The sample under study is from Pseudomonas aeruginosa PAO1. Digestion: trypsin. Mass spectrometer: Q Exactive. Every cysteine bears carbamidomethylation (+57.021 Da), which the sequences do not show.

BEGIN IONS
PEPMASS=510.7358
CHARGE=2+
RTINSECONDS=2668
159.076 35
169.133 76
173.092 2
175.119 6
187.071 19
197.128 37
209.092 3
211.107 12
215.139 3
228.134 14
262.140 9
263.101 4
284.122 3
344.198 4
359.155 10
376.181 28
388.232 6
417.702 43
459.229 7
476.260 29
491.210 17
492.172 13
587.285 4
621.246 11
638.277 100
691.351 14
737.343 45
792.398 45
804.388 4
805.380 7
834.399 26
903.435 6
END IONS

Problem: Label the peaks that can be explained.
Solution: y5 638.277, PV-CO internal 169.133, y6 737.343, y7^2+ 417.702, PV internal 197.128, a2 159.076, y3 376.181, y7 834.399, b2 187.071, y4 491.210, FDND internal 492.172, y5-NH3 621.246, y3-NH3 359.155, y2 262.140, PVF internal 344.198, FD internal 263.101, b3 284.122

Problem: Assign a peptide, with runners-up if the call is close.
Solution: {"GEPVFDNDK": "99%"}

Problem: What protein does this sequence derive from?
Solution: Amino acid (Lysine/arginine/ornithine/histidine/octopine) ABC transporter periplasmic binding protein (PA5153, Q9HU31), residues 201 to 209.

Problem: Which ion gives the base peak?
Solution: Assignment for m/z 638.277: y5, i.e. the last 5 residues (FDNDK), charge 1+.

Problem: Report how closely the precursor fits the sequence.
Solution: The calculated m/z equals 510.7353; accordingly, the error equals +1.0 ppm.